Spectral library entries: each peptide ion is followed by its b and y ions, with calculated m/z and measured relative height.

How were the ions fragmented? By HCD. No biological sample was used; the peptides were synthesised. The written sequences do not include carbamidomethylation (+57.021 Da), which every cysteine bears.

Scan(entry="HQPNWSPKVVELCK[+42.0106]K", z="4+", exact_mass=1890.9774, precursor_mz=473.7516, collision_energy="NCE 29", x=[147.113, 239.128, 266.125, 295.670, 317.218, 332.154, 477.249, 523.307, 537.778, 571.834, 587.312, 590.333, 615.350, 651.833, 663.300, 719.376, 750.332, 818.444, 917.512], I=[32, 6, 98, 10, 44, 4, 100, 13, 32, 84, 15, 57, 31, 11, 30, 30, 21, 28, 28], ion=["y1", "y3^2", "b2", "y4^2", "y2", "b5^2", "y3", "y8^2", "b9^2", "y9^2", "b10^2", "y4", "y10^2", "b11^2", "b5", "y5", "b6", "y6", "y7"])

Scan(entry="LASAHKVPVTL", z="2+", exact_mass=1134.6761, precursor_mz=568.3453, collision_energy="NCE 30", x=[132.102, 185.128, 233.150, 272.160, 343.198, 354.214, 397.250, 402.740, 429.271, 432.769, 452.274, 476.285, 480.257, 502.798, 511.803, 528.339, 608.352, 656.434, 707.420, 793.493, 804.473, 864.530, 903.541, 951.562], I=[18, 31, 100, 11, 8, 7, 12, 24, 31, 9, 45, 37, 12, 38, 39, 5, 17, 14, 52, 15, 6, 5, 43, 13], ion=["y1", "b2", "y2", "b3", "b4", "b7^2", "y7^2", "b8^2", "y4", "y8^2", "b9^2", "y9^2", "b5", "b10^2", "y10^2", "y5", "b6", "y6", "b7", "y7", "b8", "y8", "b9", "y9"])

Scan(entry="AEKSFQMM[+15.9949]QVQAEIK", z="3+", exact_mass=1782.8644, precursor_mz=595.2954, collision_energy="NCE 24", x=[147.113, 201.087, 260.197, 294.671, 329.182, 344.205, 346.174, 389.239, 408.235, 411.694, 416.214, 460.277, 481.752, 485.212, 547.273, 549.241, 563.282, 588.335, 598.776, 611.302, 662.805, 684.836, 687.404, 691.341, 698.323, 728.352, 762.845, 792.400, 815.462, 822.381, 856.921, 962.498, 969.417, 1093.538, 1097.475, 1196.544], I=[24, 30, 30, 2, 7, 7, 11, 7, 4, 11, 4, 30, 35, 17, 43, 30, 11, 100, 20, 13, 7, 4, 67, 52, 4, 7, 9, 74, 78, 33, 15, 28, 11, 11, 11, 2], ion=["y1", "b2", "y2", "y5^2", "b3", "y6^2", "b6^2", "y3", "y7^2", "b7^2", "b4", "y4", "y8^2", "b8^2", "y9^2", "b9^2", "b5", "y5", "b10^2", "y10^2", "b11^2", "y11^2", "y6", "b6", "b12^2", "y12^2", "b13^2", "y13^2", "y7", "b7", "y14^2", "y8", "b8", "y9", "b9", "b10"])